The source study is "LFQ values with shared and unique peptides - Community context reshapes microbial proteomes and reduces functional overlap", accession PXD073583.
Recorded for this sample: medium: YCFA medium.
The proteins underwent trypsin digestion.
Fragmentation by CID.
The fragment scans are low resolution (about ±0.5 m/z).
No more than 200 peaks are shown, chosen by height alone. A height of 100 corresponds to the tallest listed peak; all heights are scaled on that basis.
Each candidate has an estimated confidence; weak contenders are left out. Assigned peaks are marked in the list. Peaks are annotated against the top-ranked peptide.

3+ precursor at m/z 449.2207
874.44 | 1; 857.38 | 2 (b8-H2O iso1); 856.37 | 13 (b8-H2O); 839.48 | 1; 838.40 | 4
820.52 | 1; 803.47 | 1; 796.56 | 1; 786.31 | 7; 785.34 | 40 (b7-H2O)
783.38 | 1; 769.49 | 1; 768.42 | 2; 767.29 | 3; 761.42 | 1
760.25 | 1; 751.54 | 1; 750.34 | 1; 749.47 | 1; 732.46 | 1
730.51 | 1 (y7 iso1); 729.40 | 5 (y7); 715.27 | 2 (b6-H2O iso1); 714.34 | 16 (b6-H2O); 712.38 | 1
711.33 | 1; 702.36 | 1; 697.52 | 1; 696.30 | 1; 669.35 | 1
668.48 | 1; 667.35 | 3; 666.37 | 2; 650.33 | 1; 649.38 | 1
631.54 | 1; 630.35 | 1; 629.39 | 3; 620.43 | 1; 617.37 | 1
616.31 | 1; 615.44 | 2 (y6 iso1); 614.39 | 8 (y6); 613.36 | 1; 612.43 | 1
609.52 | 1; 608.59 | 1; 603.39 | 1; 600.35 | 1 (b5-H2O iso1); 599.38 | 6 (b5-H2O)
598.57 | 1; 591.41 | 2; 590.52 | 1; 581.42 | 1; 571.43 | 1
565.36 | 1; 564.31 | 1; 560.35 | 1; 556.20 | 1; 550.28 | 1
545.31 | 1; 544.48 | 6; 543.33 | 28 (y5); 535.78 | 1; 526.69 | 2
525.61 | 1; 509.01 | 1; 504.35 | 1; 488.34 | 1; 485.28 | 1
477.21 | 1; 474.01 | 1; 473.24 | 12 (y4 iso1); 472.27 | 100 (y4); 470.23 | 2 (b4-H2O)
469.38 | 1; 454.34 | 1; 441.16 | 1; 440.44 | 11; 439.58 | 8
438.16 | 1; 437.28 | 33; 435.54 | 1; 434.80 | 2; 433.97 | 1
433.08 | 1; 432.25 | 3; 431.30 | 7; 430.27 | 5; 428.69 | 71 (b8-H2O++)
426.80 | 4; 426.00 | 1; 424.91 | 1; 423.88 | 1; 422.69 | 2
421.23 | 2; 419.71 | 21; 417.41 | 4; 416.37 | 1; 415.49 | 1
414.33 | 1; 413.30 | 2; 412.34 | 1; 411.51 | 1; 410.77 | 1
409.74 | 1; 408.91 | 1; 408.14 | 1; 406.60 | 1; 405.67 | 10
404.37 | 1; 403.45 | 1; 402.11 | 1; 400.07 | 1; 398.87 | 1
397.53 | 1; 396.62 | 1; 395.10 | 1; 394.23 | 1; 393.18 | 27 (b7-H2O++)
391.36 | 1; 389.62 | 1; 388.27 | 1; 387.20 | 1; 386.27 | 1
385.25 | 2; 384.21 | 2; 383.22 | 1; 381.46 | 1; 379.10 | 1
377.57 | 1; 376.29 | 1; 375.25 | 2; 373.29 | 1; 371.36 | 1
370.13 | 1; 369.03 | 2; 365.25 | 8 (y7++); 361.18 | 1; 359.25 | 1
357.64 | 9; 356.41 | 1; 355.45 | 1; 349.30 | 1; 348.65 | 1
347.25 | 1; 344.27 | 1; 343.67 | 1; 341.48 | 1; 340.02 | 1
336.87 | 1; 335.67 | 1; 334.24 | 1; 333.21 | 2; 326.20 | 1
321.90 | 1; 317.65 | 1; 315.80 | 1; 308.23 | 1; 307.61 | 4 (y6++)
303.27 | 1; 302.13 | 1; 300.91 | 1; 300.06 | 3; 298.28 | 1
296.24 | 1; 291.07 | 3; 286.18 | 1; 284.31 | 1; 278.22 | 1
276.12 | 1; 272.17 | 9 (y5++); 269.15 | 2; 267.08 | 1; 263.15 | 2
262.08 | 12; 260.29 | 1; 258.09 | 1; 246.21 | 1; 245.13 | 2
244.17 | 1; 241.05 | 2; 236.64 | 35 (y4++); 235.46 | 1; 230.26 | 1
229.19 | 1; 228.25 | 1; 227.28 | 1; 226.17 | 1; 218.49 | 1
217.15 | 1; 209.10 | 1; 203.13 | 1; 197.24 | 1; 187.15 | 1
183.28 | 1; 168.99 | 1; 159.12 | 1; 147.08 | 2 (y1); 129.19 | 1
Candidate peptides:
1) EEKTEDAAPVEK (confidence 99%)
PTMs: none | Chemical formula: C56H92N14O24 | Calculated monoisotopic mass: 1344.6409 Da | Error: -0.5 ppm | Cleavages seen: 5 of 11 | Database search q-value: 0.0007 | Protein: Multiple sugar transport system substrate-binding protein (SAMN02745229_01938, A0A1M5Z3V3)